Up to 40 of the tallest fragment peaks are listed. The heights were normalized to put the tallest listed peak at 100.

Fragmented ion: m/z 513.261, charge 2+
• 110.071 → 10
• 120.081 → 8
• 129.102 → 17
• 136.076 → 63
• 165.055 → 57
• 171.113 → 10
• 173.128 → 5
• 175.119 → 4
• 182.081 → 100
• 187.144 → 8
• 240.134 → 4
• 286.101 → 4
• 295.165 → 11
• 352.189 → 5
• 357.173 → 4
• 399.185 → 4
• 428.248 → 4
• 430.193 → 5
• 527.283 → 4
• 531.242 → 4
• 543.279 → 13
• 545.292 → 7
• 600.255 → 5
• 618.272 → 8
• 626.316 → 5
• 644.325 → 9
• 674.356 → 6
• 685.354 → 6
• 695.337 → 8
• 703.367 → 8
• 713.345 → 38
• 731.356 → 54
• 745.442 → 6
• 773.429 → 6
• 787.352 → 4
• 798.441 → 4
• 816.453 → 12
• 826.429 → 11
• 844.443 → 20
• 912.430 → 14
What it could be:
- LGEKDTSLY (firm, 99%)
Chemical formula: C45H72N10O17
Bonds covered: 7 of 8
Source protein: 26S proteasome non-ATPase regulatory subunit 2 (PSMD2, Q13200)
Location: 63-71
Observed mass: 1024.507 Da
Termini: one end was not made by the enzyme
Order taken from the database: E3-K4
Peak labels:
| m/z | ion |
|---|---|
| 182.081 | y1 |
| 295.165 | y2 |
| 912.430 | y8 |
| 171.113 | b2 |
| 428.248 | b4 |
| 543.279 | b5 |
| 644.325 | b6 |
| 731.356 | b7 |
| 844.443 | b8 |
| 626.316 | b6-H2O |
| 713.345 | b7-H2O |
| 357.173 | b7-H2O 2+ |
| 826.429 | b8-H2O |
| 430.193 | internal GEKD |
| 136.076 | Y immonium |

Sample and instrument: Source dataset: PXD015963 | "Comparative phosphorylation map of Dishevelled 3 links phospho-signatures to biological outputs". The sample comes from Homo sapiens. Sample details: strain: HEK293T; material: cells, anti-FLAG immunoprecipitate (DVL3 gel band); genotype: FLAG-DVL3 overexpression; treatment: PLK1 co-expression; extract: unenriched digest. Proteolytic enzyme: trypsin. Peptides were fragmented with HCD and the spectra were recorded on LTQ Orbitrap Elite.